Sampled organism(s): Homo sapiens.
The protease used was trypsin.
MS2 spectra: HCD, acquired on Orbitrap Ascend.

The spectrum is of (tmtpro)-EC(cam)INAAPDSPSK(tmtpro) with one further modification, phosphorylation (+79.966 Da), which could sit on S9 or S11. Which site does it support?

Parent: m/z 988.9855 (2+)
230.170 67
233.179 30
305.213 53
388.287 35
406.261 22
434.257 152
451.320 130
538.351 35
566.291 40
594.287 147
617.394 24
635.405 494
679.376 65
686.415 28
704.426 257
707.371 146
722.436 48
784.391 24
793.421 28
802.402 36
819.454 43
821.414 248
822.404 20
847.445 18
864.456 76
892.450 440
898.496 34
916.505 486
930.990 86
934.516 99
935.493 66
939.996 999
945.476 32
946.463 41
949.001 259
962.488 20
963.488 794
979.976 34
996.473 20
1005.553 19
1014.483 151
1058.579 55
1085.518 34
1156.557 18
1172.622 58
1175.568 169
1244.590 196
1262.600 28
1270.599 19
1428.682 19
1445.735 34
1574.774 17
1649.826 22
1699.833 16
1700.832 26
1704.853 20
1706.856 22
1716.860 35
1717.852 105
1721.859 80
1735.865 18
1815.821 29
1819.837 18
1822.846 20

Assigned site S9: (tmtpro)-EC(cam)INAAPDS(ph)PSK(tmtpro). The evidence from y2+ at 538.351 and y3+ at 635.405 fits S9 and not S11.

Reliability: 99%
Identified fragments:
451.320: y1+
538.351: y2+
635.405: y3+
802.402: y4+
1014.483: y6+
1085.518: y7+
1156.557: y8+
1270.599: y9+
434.257: b1+
594.287: b2+
707.371: b3+
821.414: b4+
892.450: b5+
963.488: b6+
1175.568: b8+
617.394: y3-H2O+
704.426: y4-H3PO4+
784.391: y4-H2O+
819.454: y5-H3PO4+
916.505: y6-H3PO4+
996.473: y6-H2O+
1058.579: y8-H3PO4+
1172.622: y9-H3PO4+
1445.735: y11-H3PO4+
945.476: b6-H2O+
946.463: b6-NH3+
1244.590: b9-H3PO4+
1428.682: b11-H3PO4+
406.261: a1+
566.291: a2+
679.376: a3+
793.421: a4+
864.456: a5+
935.493: a6+
939.996: precursor-H3PO4++
979.976: precursor-H2O++
305.213: cleaved tag